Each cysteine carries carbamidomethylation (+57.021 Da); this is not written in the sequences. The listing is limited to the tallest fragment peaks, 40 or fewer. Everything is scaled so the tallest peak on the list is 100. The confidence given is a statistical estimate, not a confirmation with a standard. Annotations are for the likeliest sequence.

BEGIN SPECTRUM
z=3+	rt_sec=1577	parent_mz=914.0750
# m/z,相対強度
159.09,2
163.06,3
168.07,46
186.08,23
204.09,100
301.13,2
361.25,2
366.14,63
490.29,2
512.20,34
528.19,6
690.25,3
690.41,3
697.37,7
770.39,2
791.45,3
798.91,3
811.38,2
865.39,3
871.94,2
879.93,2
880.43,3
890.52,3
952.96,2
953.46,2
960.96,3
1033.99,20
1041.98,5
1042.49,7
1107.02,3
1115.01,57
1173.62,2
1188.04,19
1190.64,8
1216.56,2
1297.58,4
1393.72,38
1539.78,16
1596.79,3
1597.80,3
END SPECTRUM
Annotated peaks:
361.25 y3+ +TLK
490.29 y4+ +E
690.41 y6+ +SL
791.45 y7+ +T
890.52 y8+ +V
301.13 b2+ +WN
168.07 oxonium HexNAc-2H2O
186.08 oxonium HexNAc-H2O
204.09 oxonium HexNAc
366.14 oxonium HexHexNAc
512.20 oxonium HexHexNAcFuc
528.19 oxonium Hex2HexNAc
697.37 Y1++
770.39 Y1+Fuc++
798.91 Y2++
871.94 Y2+Fuc++
879.93 Y3++
960.96 Y4++
1041.98 Y5++
1190.64 Y0+
1393.72 Y1+
1539.78 Y1+Fuc+
1596.79 Y2+
159.09 imm. W
880.43 Y3++ 13C
1042.49 Y5++ 13C
1597.80 Y2+ 13C
ID: WNVTSLETLK carrying about 1550 Da of N-glycan of unsettled composition
Estimated probability: 0.90
Precursor neutral mass: 2739.203 Da

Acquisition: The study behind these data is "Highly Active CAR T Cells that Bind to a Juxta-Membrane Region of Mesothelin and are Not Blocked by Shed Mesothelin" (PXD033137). Sampled organism(s): Homo sapiens. Experimental condition: extract: anti-MSLN affinity-purified shed MSLN, trypsin digest; fraction: fraction 4. Digestion of the proteins employed trypsin. The instrument used was Orbitrap Fusion.